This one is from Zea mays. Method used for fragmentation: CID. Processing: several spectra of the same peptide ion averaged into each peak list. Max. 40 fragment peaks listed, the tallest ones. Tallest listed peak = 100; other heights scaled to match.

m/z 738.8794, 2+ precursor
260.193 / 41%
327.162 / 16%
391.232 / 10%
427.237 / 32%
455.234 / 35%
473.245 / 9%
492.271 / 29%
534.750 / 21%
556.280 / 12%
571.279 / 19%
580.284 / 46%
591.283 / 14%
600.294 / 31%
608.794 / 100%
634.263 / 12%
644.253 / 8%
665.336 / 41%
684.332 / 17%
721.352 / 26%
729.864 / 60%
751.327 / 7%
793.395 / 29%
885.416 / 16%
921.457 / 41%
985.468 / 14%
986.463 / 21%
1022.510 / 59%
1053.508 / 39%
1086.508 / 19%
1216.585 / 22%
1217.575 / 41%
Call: FIGHTQSVDTMLK (very high)
Monoisotopic mass: 1475.7442 Da | Matched intensity: 70% | Bonds covered: 9 of 12
Labelled peaks: 260.193 y2, 391.232 y3, 793.395 y7, 921.457 y8, 1022.510 y9, 580.284 y10²⁺, 1216.585 y11, 608.794 y11²⁺, 665.336 y12²⁺, 455.234 b4, 556.280 b5, 684.332 b6, 985.468 b9, 1086.508 b10, 571.279 y10-H2O²⁺, 534.750 b10-H2O²⁺, 427.237 a4, 729.864 p-H2O²⁺